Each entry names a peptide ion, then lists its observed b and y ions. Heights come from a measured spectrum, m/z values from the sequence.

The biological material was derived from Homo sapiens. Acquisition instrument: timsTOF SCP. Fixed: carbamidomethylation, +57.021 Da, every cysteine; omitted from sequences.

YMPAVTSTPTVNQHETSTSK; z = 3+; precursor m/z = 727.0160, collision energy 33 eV
<pre>
295.111 (0.365) [b2+]
392.164 (0.406) [b3+]
422.225 (0.323) [y4+]
463.201 (0.659) [b4+]
523.272 (0.529) [y5+]
562.269 (0.453) [b5+]
616.299 (0.565) [y11++]
652.315 (0.500) [y6+]
663.317 (0.353) [b6+]
664.826 (0.506) [y12++]
715.350 (0.435) [y13++]
758.866 (0.906) [y14++]
789.374 (0.488) [y7+]
809.389 (1.000) [y15++]
858.924 (0.583) [y16++]
894.442 (0.529) [y17++]
917.432 (0.300) [y8+]
942.969 (0.929) [y18++]
948.450 (0.323) [b9+]
1031.475 (0.553) [y9+]
1328.644 (0.659) [y12+]
</pre>

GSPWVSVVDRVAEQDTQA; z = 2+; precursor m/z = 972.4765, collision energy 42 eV
<pre>
428.193 (0.624) [b4+]
434.188 (1.000) [y4+]
562.247 (0.824) [y5+]
691.289 (0.906) [y6+]
1132.523 (0.800) [y10+]
1253.664 (0.624) [b12+]
</pre>

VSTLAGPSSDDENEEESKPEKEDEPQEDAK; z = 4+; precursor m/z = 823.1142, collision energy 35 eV
<pre>
288.155 (0.500) [b3+]
472.277 (0.851) [b5+]
529.298 (0.883) [b6+]
713.383 (1.000) [b8+]
816.373 (0.968) [y7+]
</pre>

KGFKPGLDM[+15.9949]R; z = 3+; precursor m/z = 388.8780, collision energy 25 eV
<pre>
322.154 (0.570) [y2+]
333.192 (0.422) [b3+]
352.673 (0.689) [y6++]
416.721 (1.000) [y7++]
422.240 (0.430) [b8++]
437.181 (0.837) [y3+]
461.287 (0.430) [b4+]
607.287 (0.526) [y5+]
704.340 (0.459) [y6+]
832.435 (0.704) [y7+]
</pre>

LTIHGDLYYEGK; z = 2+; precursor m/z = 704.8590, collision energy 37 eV
<pre>
333.177 (0.833) [y3+]
465.282 (0.855) [b4+]
496.240 (1.000) [y4+]
659.304 (0.889) [y5+]
750.414 (0.522) [b7+]
772.388 (0.800) [y6+]
887.415 (0.311) [y7+]
913.478 (0.411) [b8+]
944.436 (0.678) [y8+]
1081.495 (0.811) [y9+]
</pre>